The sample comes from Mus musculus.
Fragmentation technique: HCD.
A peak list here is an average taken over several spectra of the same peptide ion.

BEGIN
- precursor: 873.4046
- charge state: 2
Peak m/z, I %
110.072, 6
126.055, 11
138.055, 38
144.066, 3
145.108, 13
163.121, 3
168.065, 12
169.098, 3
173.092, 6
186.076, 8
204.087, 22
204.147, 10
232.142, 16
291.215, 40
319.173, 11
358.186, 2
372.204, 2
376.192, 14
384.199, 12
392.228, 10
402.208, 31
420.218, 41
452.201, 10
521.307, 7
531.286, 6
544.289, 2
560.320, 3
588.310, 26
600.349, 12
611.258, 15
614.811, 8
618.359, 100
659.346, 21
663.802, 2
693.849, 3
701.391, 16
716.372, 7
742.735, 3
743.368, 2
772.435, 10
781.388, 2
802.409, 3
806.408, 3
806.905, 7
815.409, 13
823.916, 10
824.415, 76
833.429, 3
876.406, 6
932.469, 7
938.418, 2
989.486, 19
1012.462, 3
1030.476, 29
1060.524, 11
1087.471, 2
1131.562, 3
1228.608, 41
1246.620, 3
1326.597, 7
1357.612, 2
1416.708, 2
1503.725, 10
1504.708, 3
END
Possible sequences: {"(itraq4)-SSTPAAGC(cam)AT(ph)PTEK(itraq4)": 0.99}
PTMs: an iTRAQ 4-plex tag on the N-terminus, carbamidomethylation on C8, phosphorylation on T10 and an iTRAQ 4-plex tag on K14 | Elemental formula: C63[13C]6H117N18[15N]2O28PS | Share of listed intensity explained: 66% | Source protein: Glucocorticoid receptor (Nr3c1, P06537) | Protein positions: 159-172 | Species: Mus musculus | Order taken from the database: P4-A5, A9-T10, T12-E13
Assigned peaks:
- whole tag, 145.108
- internal PA, 169.098
- a1, 204.147
- b1, 232.142
- y1, 291.215
- b2, 319.173
- a3, 392.228
- b3-H2O, 402.208
- b3, 420.218
- y3, 521.307
- a5, 560.320
- b5, 588.310
- y4-H2O, 600.349
- y11-H3PO4(2+), 614.811
- y4, 618.359
- b6, 659.346
- y11(2+), 663.802
- y5-H3PO4, 701.391
- b7, 716.372
- y6-H3PO4, 772.435
- p-H3PO4(2+), 824.415
- b8, 876.406
- y7-H3PO4, 932.469
- y8-H3PO4, 989.486
- y9-H3PO4, 1060.524
- y8, 1087.471
- y10-H3PO4, 1131.562
- b12-H3PO4, 1228.608
- b13-H3PO4, 1357.612
- y13-H3PO4, 1416.708